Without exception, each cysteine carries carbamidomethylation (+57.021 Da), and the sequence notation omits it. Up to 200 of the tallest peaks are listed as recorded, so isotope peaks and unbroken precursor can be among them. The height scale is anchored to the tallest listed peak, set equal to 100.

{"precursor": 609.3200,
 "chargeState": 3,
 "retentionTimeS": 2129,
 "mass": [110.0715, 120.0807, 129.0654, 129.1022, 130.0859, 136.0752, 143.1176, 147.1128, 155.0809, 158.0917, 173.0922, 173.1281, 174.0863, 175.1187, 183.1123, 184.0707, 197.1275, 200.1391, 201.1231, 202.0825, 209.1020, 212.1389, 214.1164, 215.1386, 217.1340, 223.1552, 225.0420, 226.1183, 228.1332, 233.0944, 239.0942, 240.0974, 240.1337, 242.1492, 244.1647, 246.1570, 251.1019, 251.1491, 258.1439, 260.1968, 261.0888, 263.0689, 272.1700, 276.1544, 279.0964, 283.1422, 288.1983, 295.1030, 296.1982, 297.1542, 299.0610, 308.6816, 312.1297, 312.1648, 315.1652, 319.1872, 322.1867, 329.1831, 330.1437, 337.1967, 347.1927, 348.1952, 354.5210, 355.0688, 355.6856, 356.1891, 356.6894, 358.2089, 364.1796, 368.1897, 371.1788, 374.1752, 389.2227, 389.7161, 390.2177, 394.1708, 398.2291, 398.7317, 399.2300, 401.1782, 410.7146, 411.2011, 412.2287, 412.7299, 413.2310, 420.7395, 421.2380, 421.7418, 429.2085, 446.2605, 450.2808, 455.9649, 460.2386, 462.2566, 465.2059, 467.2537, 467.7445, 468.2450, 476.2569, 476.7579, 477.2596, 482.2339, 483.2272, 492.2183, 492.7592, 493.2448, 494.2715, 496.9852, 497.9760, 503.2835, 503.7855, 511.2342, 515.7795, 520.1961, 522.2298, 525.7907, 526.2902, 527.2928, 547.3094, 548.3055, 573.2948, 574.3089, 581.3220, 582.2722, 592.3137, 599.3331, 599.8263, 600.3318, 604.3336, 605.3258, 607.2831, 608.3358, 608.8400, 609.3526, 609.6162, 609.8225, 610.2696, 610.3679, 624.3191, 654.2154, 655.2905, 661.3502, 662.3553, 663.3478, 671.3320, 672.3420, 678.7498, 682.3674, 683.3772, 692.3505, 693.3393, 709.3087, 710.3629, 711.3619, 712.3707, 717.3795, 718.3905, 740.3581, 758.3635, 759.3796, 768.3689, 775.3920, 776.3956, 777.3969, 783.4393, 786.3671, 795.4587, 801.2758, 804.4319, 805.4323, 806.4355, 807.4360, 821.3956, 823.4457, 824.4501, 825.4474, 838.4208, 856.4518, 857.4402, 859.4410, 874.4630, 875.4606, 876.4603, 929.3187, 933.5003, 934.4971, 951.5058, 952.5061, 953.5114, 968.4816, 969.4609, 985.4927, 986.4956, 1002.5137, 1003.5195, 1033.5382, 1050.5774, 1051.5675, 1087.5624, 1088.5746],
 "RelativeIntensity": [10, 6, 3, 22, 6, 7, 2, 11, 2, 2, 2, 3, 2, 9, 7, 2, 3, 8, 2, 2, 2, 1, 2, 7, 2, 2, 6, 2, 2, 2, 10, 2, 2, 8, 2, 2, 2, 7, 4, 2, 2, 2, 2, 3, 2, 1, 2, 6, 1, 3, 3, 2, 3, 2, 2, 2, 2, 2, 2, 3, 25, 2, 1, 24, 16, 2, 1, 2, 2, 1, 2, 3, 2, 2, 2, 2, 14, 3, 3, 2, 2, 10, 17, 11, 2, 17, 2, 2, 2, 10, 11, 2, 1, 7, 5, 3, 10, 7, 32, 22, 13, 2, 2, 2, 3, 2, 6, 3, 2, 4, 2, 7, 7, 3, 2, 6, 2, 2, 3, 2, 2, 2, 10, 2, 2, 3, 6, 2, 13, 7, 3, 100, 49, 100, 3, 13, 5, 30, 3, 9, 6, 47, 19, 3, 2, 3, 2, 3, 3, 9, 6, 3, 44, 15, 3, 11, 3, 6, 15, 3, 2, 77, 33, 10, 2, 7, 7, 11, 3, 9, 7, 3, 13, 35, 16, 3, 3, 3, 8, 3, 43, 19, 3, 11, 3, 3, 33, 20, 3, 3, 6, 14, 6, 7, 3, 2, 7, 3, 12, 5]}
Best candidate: KAHLMEIQVNGGTVAEK as its M+1 isotope 90%
Modified residues: none
Formula: C78H133N23O25S
Calculated mass: 1823.9564 Da
Bonds covered: 15 of 16
From protein: Large ribosomal subunit protein uL3 (RPL3, P39023)
Location: 177-193
Protein's organism: Homo sapiens
Neutral mass: 1824.938 Da (M+1 peak)
Order not shown by the fragments: K1-A2
Assigned peaks: [(775.39, "y8+"), (661.35, "y7+"), (710.36, "b6+"), (874.46, "y9+"), (823.45, "b7+"), (951.51, "b8+"), (776.40, "y8+ M+1"), (476.26, "b8++"), (347.19, "y3+"), (129.10, "y1-H2O+"), (476.76, "b8++ M+1"), (952.51, "b8+ M+1"), (875.46, "y9+ M+1"), (662.36, "y7+ M+1"), (412.23, "b7++"), (824.45, "b7+ M+1"), (355.69, "b6++"), (758.36, "y8-NH3+"), (711.36, "b6+ M+1"), (985.49, "y10-NH3+"), (604.33, "y6+"), (477.26, "b8++ M+2"), (147.11, "y1+"), (412.73, "b7++ M+1"), (450.28, "b4+"), (110.07, "imm. H"), (777.40, "y8+ M+2"), (467.74, "b8-NH3++"), (446.26, "y4+"), (581.32, "b5+"), (692.35, "b6-H2O+"), (805.43, "b7-H2O+"), (857.44, "y9-NH3+"), (242.15, "internal-IQ"), (200.14, "b2+"), (511.23, "internal-HLME"), (1002.51, "y10+"), (468.25, "b8-NH3++ M+1"), (251.15, "internal-HL"), (795.46, "a7+"), (806.44, "b7-H2O+ M+1"), (1050.58, "b9+"), (183.11, "b2-NH3+"), (986.50, "y10-NH3+ M+1"), (130.09, "y1-NH3+"), (525.79, "b9++"), (693.34, "b6-NH3+"), (258.14, "y2-H2O+"), (337.20, "b3+"), (1003.52, "y10+ M+1"), (276.15, "y2+"), (933.50, "b8-H2O+"), (547.31, "y5+"), (876.46, "y9+ M+2"), (682.37, "a6+"), (492.76, "y10-H2O++"), (467.25, "b8-H2O++"), (712.37, "b6+ M+2"), (807.44, "b7-H2O+ M+2"), (173.13, "internal-TV-CO"), (856.45, "y9-H2O+"), (825.45, "b7+ M+2"), (953.51, "b8+ M+2"), (934.50, "b8-H2O+ M+1"), (374.18, "internal-LME"), (322.19, "internal-AHL"), (493.24, "y10-NH3++"), (413.23, "b7++ M+2"), (329.18, "y3-H2O+"), (201.12, "internal-TV"), (356.19, "b6++ M+1"), (1033.54, "b9-NH3+"), (315.17, "internal-GGTV"), (261.09, "internal-ME"), (228.13, "internal-QV"), (319.19, "b3-H2O+"), (214.12, "internal-VN"), (209.10, "internal-AH"), (217.13, "b4-NH3++"), (348.20, "y3+ M+1"), (526.29, "b9++ M+1"), (233.09, "internal-ME-CO"), (223.16, "internal-HL-CO"), (356.69, "b6++ M+2")]

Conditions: The sample comes from Homo sapiens. Digestion enzyme: trypsin. Note that fragmentation was by HCD.